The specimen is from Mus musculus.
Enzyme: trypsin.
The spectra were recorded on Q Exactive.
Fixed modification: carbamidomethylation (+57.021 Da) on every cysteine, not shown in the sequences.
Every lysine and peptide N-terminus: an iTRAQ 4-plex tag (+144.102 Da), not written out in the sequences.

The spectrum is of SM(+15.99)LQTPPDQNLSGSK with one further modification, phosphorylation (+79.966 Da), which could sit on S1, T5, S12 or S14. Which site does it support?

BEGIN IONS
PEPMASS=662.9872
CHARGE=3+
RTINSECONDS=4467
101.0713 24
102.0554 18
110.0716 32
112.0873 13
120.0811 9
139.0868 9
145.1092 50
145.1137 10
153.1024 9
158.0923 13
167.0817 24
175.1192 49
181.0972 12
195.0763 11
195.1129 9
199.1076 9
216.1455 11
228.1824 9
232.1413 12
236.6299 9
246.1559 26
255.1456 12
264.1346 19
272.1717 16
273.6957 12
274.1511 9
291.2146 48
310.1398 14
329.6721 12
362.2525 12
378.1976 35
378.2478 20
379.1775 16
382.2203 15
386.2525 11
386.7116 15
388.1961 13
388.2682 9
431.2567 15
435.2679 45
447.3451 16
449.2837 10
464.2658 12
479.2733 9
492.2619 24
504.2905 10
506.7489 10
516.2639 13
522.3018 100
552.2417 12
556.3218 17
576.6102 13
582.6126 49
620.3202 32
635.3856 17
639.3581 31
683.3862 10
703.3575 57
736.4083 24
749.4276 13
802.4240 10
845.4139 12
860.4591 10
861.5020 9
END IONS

The modification resides on T5; written in full, SM(+15.99)LQT(+79.97)PPDQNLSGSK. b2 at 379.1775, b3 at 492.2619 and b4 at 620.3202 can be matched with the modification on T5, but not with it on S1. T5 accounts for y4 at 522.3018, y5 at 635.3856 and y6 at 749.4276, which S12 cannot do. Checked against y2 at 378.2478, y3 at 435.2679 and y4 at 522.3018: T5 fits, no fit for S14.

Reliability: 0.99
Peaks accounted for: {"y4": 522.3018, "b5-H3PO4": 703.3575, "whole tag": 145.1092, "y1": 291.2146, "y3": 435.2679, "b4": 620.3202, "immonium Q": 101.0713, "b3": 492.2619, "y2": 378.2478, "y5": 635.3856, "b4-CH4SO": 556.3218, "b2": 379.1775, "internal PPD": 310.1398, "y6": 749.4276, "b1": 232.1413, "a3": 464.2658, "internal PPDQN": 552.2417, "y7-NH3": 860.4591, "y4-H2O": 504.2905}